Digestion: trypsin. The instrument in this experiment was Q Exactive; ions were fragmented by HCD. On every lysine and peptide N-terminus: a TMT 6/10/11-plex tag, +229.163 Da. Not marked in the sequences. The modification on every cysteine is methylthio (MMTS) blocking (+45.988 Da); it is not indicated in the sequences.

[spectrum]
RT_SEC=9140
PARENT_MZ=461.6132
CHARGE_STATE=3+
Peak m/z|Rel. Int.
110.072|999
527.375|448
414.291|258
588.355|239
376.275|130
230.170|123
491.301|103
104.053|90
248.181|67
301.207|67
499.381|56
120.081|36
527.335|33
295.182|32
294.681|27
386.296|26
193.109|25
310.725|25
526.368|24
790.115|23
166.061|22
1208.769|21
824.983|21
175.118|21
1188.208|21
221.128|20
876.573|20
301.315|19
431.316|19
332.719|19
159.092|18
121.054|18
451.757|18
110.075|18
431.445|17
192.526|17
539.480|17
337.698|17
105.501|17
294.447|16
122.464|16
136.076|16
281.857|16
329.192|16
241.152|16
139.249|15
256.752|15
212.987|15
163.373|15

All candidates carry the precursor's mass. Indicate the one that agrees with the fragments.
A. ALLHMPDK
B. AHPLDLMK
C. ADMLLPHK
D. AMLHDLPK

Answer: A

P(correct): 0.99
Matched peaks: 376.275 is y1+; 491.301 is y2+; 588.355 is y3+; 294.681 is y3++; 301.207 is b1+; 414.291 is b2+; 527.375 is b3+; 332.719 is b4++; 386.296 is a2+; 499.381 is a3+; 104.053 is M immonium; 110.072 is H immonium; 230.170 is cleaved tag